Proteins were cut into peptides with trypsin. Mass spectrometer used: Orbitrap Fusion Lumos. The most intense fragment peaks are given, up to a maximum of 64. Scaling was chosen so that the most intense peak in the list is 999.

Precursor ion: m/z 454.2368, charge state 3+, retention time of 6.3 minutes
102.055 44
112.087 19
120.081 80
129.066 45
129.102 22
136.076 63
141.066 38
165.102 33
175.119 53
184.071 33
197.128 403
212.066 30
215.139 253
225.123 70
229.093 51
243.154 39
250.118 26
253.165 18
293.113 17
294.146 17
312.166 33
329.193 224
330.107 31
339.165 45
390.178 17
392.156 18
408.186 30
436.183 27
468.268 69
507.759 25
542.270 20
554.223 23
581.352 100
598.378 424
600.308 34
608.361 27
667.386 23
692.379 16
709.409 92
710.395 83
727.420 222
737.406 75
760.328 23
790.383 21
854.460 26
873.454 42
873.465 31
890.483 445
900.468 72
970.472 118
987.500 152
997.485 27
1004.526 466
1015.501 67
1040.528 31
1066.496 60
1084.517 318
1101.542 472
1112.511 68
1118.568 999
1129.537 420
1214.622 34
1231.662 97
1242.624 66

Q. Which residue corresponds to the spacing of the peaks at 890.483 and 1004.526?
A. That is a gap of 114.043, so it matches asparagine (N) (residue mass 114.043).

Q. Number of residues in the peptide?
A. It has 11 residues.

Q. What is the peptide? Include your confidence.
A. ELNNYEIRPGR (99%)

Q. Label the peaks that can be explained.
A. 1118.57 y9; 1101.54 y9-NH3; 1004.53 y8; 890.48 y7; 598.38 y5; 215.14 a2; 329.19 y3; 727.42 y6; 987.50 y8-NH3; 581.35 y5-NH3; 1231.66 y10; 709.41 y6-H2O; 710.40 y6-NH3; 225.12 b2-H2O; 468.27 y4-NH3; 136.08 imm. Y; 175.12 y1; 229.09 NN internal; 339.17 b3-H2O; 102.06 a1; 873.45 y7-NH3; 243.15 y4^2+; 1214.62 y10-NH3; 165.10 y3^2+; 312.17 y3-NH3; 112.09 imm. R-NH3; 392.16 NNY internal; 293.11 YE internal

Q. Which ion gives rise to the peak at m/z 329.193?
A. The signal at m/z 329.193 corresponds to y3, namely the last 3 residues (PGR), charge 1+.

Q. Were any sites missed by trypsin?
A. It has none.

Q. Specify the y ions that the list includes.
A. y1, y3, y4, y5, y6, y7, y8, y9 and y10.